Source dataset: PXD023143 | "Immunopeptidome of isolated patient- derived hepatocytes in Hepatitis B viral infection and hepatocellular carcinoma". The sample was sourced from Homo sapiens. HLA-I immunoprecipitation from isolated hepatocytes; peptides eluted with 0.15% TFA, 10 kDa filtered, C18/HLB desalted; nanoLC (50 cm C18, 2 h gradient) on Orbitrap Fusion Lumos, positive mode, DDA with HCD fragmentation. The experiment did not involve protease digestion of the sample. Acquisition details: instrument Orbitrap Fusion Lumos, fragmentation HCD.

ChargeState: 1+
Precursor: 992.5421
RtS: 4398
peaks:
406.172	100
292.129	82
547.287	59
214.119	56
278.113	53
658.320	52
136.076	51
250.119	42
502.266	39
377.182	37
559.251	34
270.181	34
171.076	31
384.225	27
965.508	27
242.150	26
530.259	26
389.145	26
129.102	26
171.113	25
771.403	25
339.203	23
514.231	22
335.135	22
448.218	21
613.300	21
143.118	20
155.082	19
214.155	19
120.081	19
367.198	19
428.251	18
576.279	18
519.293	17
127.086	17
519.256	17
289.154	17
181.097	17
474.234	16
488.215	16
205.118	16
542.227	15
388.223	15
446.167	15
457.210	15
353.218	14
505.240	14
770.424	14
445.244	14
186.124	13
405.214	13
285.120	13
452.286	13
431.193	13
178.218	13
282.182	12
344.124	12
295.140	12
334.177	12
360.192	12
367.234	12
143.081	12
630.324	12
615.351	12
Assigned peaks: 205.118 is y(2), 171.113 is b(2), 270.181 is b(3), 384.225 is b(4), 547.287 is b(5), 428.251 is y(4)-18, 367.198 is b(4)-17, 530.259 is b(5)-17, 658.320 is b(6)-17, 770.424 is b(7)-18, 771.403 is b(7)-17, 143.118 is a(2), 519.293 is a(5), 377.182 is int VNY, 405.214 is int YQI, 406.172 is int NYQ, 505.240 is int VNYQ, 519.256 is int NYQI, 136.076 is imm. Y
Proposed sequence: GLVNYQISV, almost certain
Modifications: none; Molecular formula: C45H73N11O14; Bond coverage: 5 of 8; From protein: Beta-glucuronidase (GUSB, P08236); Measured neutral mass: 991.535 Da; Stretches of unproven order: G1-L2, Q6-I7, S8-V9